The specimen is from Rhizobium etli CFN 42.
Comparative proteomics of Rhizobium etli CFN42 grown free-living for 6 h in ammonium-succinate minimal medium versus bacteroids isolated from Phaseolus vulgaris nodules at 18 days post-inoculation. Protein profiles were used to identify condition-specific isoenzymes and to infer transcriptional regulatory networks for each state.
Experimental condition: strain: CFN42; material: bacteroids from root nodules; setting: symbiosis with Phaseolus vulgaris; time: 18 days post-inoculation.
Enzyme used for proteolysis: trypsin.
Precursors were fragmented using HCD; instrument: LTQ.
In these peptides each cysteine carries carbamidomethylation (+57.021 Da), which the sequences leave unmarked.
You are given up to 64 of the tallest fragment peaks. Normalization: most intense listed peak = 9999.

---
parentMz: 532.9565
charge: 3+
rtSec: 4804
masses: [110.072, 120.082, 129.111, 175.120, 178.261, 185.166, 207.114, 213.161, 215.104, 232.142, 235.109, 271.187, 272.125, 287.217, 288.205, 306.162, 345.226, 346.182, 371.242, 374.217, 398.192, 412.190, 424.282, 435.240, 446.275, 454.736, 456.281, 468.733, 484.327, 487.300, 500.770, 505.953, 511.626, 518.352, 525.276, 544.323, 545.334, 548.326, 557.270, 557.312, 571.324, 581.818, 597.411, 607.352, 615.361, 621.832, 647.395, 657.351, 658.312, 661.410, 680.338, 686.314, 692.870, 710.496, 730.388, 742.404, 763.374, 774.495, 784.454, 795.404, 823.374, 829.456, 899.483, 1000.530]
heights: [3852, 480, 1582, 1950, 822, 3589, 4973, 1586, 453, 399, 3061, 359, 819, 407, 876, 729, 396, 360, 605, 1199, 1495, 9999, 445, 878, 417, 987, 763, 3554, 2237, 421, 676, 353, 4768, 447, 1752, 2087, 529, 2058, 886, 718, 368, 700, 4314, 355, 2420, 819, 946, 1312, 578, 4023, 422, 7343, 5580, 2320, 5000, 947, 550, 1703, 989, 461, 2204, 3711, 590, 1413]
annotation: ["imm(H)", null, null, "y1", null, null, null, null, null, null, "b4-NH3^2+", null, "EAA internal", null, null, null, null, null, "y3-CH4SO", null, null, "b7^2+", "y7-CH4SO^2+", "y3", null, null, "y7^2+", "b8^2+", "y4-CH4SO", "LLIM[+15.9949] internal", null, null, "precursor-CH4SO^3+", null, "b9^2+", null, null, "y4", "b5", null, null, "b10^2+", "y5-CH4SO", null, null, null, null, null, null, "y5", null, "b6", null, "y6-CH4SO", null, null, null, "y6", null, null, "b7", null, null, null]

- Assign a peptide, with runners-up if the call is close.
  REEAAEHLLLIM[+15.9949]R
Confidence: almost certain, 99%